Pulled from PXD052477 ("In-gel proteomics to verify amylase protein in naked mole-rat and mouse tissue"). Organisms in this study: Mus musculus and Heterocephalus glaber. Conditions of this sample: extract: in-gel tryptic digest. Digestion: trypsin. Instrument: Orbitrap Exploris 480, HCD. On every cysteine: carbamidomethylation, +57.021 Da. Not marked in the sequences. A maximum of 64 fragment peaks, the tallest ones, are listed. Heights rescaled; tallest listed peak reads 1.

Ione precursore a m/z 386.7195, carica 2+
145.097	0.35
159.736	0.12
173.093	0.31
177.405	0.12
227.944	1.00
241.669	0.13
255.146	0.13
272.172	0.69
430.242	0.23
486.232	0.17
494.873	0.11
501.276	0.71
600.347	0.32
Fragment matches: y2 = 272.17, y4 = 430.24, y6 = 600.35, b2 = 173.09, y2-NH3 = 255.15, a2 = 145.10
What it could be:
- TAVAGTPR [0.80]
Measured neutral mass: 771.424 Da